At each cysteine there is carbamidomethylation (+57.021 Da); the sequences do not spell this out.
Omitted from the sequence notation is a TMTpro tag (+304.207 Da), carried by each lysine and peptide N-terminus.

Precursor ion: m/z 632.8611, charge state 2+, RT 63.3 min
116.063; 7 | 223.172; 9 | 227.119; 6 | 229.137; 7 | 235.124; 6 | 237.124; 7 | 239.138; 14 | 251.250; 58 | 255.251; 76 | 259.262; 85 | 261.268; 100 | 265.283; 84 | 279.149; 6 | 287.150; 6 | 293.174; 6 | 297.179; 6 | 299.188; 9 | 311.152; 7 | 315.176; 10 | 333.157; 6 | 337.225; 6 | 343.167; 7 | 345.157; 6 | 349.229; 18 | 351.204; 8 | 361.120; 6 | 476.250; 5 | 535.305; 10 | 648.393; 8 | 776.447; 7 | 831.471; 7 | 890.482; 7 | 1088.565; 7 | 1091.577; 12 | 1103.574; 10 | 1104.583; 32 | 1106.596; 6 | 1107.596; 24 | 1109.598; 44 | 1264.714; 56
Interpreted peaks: 1264.714 [parent] | 535.305 [b2] | 648.393 [b3] | 776.447 [b4] | 890.482 [b5] | 831.471 [y7]
Interpretation: ETIQNLSR
Conf.: highly likely
Close rivals: none close
Modified residues: only the fixed ones
Elemental formula: C47[13C]7H94N14[15N]2O18
Calculated monoisotopic mass: 1263.7108 Da
Error: -2.5 ppm
Neutral mass: 1263.708 Da

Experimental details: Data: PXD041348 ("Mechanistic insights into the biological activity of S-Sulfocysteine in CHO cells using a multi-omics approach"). The sample under study is from Cricetulus griseus. Sample details: run type: fraction series; strain: CHO-K1 GS; material: cells; extract: tryptic peptides, high pH reversed-phase fraction; fraction: fraction 2. The proteins underwent trypsin digestion. The mass spectrometer was timsTOF Pro.